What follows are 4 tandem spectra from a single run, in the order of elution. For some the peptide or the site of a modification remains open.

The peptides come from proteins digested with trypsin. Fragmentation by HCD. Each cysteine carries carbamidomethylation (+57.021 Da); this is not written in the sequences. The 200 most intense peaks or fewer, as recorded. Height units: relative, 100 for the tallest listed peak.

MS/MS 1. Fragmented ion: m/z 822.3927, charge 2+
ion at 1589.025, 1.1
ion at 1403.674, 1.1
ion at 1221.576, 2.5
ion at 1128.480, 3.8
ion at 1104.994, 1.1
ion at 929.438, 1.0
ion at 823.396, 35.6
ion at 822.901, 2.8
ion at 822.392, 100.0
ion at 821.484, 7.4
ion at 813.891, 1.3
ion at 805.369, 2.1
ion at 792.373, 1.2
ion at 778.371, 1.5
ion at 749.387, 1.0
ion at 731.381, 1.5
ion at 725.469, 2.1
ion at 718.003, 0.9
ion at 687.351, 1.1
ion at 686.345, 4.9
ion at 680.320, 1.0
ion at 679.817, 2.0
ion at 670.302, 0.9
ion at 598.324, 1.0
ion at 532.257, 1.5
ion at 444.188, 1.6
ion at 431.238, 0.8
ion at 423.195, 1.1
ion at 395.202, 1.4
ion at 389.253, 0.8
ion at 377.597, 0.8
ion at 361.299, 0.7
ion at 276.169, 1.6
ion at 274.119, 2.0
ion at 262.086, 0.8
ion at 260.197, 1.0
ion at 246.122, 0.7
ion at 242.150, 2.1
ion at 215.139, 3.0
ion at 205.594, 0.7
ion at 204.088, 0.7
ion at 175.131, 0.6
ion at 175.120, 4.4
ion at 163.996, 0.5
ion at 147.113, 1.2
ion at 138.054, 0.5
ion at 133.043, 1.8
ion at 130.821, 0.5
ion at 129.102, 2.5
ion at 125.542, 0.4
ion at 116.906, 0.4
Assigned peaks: none
Candidates: no confident match

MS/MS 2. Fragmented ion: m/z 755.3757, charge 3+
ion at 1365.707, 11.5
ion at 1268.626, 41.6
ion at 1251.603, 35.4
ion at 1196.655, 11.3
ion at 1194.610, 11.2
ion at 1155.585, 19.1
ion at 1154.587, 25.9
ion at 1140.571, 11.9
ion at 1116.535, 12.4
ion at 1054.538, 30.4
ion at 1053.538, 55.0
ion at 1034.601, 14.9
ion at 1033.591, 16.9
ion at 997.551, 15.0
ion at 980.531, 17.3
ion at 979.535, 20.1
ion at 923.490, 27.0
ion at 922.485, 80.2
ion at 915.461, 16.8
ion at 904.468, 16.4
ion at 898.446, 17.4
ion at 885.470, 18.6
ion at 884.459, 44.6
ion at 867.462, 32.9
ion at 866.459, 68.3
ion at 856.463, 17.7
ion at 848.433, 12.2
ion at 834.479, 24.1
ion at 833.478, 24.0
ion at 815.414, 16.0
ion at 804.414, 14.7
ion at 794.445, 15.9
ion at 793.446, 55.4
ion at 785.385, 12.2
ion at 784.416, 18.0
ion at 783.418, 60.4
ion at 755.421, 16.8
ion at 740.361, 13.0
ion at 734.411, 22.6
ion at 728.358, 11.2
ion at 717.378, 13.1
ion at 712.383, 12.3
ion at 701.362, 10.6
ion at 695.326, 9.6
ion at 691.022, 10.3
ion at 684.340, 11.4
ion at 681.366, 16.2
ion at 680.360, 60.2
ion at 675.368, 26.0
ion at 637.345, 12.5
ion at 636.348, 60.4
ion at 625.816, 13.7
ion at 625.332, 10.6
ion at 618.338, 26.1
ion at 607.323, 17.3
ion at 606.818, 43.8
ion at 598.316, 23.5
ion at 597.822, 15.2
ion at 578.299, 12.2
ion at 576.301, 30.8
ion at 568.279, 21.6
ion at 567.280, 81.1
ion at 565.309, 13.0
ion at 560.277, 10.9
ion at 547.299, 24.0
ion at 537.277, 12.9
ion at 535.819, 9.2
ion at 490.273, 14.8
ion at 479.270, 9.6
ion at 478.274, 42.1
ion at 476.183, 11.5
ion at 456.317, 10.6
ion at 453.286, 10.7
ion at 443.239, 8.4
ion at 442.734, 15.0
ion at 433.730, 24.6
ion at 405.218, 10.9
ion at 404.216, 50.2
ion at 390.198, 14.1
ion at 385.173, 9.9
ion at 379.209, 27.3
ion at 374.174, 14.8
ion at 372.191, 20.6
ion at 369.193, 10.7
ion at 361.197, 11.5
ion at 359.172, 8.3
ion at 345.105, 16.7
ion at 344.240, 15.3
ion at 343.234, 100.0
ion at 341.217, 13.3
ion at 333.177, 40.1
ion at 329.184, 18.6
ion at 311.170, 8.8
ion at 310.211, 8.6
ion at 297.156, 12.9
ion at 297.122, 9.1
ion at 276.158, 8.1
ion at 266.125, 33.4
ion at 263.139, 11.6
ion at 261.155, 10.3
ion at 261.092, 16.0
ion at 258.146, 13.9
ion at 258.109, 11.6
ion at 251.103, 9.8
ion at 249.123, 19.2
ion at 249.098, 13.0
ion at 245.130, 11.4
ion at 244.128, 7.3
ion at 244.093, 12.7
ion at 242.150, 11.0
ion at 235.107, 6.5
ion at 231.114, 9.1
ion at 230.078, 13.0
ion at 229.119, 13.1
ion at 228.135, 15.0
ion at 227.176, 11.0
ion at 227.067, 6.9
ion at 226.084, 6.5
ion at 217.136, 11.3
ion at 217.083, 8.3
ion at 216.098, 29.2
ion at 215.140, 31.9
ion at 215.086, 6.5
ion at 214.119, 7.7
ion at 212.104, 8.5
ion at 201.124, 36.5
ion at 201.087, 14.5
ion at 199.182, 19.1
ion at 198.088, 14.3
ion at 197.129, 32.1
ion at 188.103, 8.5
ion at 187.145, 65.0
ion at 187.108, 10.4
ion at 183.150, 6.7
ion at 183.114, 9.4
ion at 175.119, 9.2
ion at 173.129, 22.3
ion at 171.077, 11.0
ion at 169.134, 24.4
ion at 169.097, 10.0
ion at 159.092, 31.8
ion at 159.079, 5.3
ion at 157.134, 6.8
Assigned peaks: none
Candidates: none found
Several fragments fit a peptide of similar m/z: HQLVSAFTLNTMELIYAGEK/3 at m/z 755.73, with 266.125 b2, 276.158 y2, 333.177 y3, 379.209 b3, 404.216 y4, 478.274 b4, 565.309 b5, 567.280 y5, 636.348 b6, 680.360 y6, 783.418 b7, 793.446 y7, 884.459 b8, 922.485 y8, 997.551 b9, 1268.626 y11

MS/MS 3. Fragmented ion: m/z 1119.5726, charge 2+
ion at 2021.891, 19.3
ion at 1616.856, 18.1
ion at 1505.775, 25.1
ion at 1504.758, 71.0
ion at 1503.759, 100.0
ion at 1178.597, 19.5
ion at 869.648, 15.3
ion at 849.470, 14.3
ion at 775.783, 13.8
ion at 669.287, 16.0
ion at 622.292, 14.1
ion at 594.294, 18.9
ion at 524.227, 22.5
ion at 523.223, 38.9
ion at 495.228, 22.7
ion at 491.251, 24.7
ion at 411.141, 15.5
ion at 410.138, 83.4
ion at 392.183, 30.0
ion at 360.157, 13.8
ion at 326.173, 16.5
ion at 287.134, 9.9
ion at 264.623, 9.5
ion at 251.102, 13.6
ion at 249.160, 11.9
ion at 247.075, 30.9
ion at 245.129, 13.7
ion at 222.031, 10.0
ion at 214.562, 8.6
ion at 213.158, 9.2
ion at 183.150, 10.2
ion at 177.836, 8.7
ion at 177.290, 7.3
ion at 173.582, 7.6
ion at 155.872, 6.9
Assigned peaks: none
Candidates: no peptide assigned

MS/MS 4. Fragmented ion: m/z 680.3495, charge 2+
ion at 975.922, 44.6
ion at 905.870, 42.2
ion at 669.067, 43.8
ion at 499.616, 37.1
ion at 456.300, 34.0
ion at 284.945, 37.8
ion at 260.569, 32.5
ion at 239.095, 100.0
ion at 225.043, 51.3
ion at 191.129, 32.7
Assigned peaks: 456.300 y4
Candidates: {"M[+15.9949]IPTCREPLAR": "60%"}